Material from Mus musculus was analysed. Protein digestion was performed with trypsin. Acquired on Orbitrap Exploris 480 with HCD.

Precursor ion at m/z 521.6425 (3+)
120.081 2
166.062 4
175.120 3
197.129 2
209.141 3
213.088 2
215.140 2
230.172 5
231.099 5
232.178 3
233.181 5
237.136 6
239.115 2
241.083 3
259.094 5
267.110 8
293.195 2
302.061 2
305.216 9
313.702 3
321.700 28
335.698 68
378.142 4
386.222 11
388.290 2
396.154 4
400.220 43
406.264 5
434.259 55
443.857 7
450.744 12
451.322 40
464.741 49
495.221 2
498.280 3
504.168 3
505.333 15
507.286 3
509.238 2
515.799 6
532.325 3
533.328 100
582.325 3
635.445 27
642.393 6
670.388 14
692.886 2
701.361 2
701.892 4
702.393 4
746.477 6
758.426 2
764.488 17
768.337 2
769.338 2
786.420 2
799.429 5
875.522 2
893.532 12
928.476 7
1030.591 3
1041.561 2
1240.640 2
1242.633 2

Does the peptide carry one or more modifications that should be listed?
Yes, report a TMTpro tag on the N-terminus and a TMTpro tag on K8.

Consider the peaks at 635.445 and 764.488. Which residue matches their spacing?
The spacing of 129.043 matches glutamate (E), whose residue mass is 129.043.

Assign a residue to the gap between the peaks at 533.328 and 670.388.
The peaks are 137.060 apart, matching histidine (H) with residue mass 137.059.

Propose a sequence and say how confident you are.
(tmtpro)-EVHEELAK(tmtpro)
Confidence in the match: secure

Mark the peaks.
y1+ (451.32), y3+ (635.45), y4+ (764.49), y5+ (893.53), y6+ (1030.59), y6++ (515.80), b1+ (434.26), b2+ (533.33), b3+ (670.39), b3++ (335.70), b4+ (799.43), b4++ (400.22), b5+ (928.48), b5++ (464.74), b6+ (1041.56), y4-H2O+ (746.48), y5-H2O+ (875.52), y6-NH3++ (507.29), a1+ (406.26), a2+ (505.33), a3+ (642.39), int. VH-CO (209.14), int. EE-CO (231.10), int. VH (237.14), int. HE-CO (239.12), int. EE-H2O (241.08), int. EE (259.09), int. HE (267.11), int. HEE-H2O (378.14), int. HEE (396.15), int. VHEE (495.22), int. HEEL (509.24), intact tag (305.22)